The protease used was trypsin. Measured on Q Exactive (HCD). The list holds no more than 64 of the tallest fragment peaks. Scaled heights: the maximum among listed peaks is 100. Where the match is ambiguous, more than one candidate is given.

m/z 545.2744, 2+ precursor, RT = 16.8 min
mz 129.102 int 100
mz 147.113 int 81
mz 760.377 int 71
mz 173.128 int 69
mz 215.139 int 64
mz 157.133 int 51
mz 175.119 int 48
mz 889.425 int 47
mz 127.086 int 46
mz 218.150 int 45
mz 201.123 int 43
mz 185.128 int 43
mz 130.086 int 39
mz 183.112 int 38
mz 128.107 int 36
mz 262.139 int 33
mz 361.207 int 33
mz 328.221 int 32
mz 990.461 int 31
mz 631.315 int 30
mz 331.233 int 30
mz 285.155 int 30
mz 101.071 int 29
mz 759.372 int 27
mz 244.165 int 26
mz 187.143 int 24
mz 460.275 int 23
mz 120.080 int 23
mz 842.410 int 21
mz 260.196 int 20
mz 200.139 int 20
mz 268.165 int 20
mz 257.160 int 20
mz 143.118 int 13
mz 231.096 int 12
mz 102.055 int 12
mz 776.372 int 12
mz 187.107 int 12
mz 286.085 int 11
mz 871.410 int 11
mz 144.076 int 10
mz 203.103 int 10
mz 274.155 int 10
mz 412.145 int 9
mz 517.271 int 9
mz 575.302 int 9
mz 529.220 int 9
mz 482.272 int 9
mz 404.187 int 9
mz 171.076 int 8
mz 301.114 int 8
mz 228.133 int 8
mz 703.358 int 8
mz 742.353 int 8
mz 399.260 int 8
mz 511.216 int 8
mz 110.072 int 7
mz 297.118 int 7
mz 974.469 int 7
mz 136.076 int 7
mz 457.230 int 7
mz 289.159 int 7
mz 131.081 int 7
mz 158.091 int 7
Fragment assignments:
101.071  imm Q
102.055  imm E
129.102  y1-H2O
130.086  y1-NH3
147.113  y1
173.128  a2
183.112  b2-H2O
201.123  b2
262.139  y2
301.114  internal GQD
361.207  y3
460.275  y4
575.302  y5
703.358  y6
760.377  y7
871.410  y8-H2O
889.425  y8
Assignment: VTEGQDVVDK (prob. 99%)
Molecular formula: C45H76N12O19; Theoretical neutral mass: 1088.5350 Da; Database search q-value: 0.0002; Neutral mass: 1088.534 Da; Order taken from the database: V1-T2